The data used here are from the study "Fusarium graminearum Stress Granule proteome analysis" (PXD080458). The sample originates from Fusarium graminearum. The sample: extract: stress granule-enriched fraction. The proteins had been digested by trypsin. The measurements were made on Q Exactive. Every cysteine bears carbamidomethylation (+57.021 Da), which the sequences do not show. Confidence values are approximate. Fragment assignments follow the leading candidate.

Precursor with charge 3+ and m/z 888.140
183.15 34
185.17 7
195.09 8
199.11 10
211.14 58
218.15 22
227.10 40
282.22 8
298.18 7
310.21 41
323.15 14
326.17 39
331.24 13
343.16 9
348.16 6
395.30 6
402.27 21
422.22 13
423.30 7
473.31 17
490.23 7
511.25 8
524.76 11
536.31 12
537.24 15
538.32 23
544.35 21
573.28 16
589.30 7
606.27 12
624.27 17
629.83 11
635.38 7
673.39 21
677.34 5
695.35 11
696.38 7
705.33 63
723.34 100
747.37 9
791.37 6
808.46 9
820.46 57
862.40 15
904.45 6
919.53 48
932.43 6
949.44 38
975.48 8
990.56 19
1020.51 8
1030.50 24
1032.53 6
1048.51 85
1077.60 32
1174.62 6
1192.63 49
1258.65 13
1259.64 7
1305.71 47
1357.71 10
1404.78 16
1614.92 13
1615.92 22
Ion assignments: 218.15 (y2); 331.24 (y3); 402.27 (y4); 473.31 (y5); 544.35 (y6); 673.39 (y7); 820.46 (y8); 919.53 (y9); 990.56 (y10); 1077.60 (y11); 1192.63 (y12); 1305.71 (y13); 1404.78 (y14); 1614.92 (y16); 195.09 (b2); 323.15 (b3); 422.22 (b4); 537.24 (b5); 624.27 (b6); 723.34 (b7); 949.44 (b9); 1048.51 (b10); 524.76 (b10++); 573.28 (b11++); 1258.65 (b12); 629.83 (b12++); 1357.71 (b13); 606.27 (b6-H2O); 705.33 (b7-H2O); 1030.50 (b10-H2O); 695.35 (a7); 1020.51 (a10); 183.15 (int PL-CO); 199.11 (int PE-CO); 211.14 (int PL); 227.10 (int PE); 310.21 (int VPL); 326.17 (int VPE); 343.16 (int QVN[Deamidated]); 348.16 (int FEA); 423.30 (int PLVI); 536.31 (int PEVPL); 538.32 (int PLVID); 635.38 (int PEVPLV); 1615.92 (y16 M+1)
Proposed sequence: GHQVN[Deamidated]SVPEVPLVIDSAVFEAAAIAK
Estimated probability: 99%
PTMs: deamidation on N5 | Chemical formula: C120H192N30O38 | Calculated mass: 2661.4014 Da | Matched intensity: 89% | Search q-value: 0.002 | Precursor neutral mass: 2661.398 Da | Order not fixed by the main ion series: G1-H2, P8-E9, A25-K26